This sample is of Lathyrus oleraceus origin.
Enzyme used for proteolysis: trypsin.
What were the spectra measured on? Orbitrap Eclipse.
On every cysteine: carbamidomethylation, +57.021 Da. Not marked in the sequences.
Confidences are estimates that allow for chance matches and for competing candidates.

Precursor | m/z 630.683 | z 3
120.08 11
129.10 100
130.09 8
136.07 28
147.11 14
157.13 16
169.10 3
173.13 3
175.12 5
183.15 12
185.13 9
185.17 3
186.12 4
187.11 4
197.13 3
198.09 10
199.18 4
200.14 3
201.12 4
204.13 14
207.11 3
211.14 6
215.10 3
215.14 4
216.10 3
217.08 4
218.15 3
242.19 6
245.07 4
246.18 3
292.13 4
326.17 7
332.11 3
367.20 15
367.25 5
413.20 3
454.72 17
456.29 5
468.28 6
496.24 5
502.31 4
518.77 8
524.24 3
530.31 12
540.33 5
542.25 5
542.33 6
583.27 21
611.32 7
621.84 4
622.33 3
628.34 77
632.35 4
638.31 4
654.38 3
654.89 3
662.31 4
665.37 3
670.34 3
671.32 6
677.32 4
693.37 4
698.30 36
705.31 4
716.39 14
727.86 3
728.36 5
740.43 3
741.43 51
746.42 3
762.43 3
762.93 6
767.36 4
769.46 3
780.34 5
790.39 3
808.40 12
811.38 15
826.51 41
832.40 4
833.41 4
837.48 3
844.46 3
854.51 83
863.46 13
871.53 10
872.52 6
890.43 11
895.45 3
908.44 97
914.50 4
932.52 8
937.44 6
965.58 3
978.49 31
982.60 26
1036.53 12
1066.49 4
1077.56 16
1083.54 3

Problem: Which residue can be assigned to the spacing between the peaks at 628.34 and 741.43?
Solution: The gap amounts to 113.09; the matching residue is leucine or isoleucine (L/I) at residue mass 113.08.

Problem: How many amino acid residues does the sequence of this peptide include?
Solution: Residues: 17.

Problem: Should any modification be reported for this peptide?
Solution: Modified: yes (deamidation on N12).

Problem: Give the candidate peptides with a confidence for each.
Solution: RTVVGDLLKPLN(deam)SEYGK (99%)

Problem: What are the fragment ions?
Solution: y1-H2O = 129.10, y8 = 908.44, b8 = 854.51, b6 = 628.34, b7 = 741.43, a8 = 826.51, y6 = 698.30, Imm-Y = 136.07, b9 = 982.60, y5 = 583.27, y8^2 = 454.72, y7 = 811.38, y3 = 367.20, y2 = 204.13, y1 = 147.11, b16-H2O^2 = 863.46, internal PL-CO = 183.15, y9 = 1036.53, y8-H2O = 890.43, y9^2 = 518.77, y1-NH3 = 130.09, internal PLN(deam) = 326.17, b6-NH3 = 611.32, internal LK = 242.19, internal PL = 211.14, y4 = 496.24, b10^2 = 540.33, internal PLN(deam)SE = 542.25, b4 = 456.29, y2-NH3 = 187.11, internal PLN(deam)SEY = 705.31, y2-H2O = 186.12, internal TV = 201.12, internal SE = 217.08, b12^2 = 654.38, internal TV-CO = 173.13, internal PLN(deam)S = 413.20, b14^2 = 762.43, b8-NH3 = 837.48, internal N(deam)SE = 332.11, b9-NH3 = 965.58

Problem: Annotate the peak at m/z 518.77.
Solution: You are looking at y9^2 at m/z 518.77, which corresponds to the last 9 residues (KPLNSEYGK), charge 2+.

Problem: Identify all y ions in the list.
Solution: y1, y2, y3, y4, y5, y6, y7, y8 and y9.

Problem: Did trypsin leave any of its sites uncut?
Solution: 1: after R1.

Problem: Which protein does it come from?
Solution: Photosystem II reaction center protein H (psbH, D5MAL9, Pisum sativum), residues 16 to 32.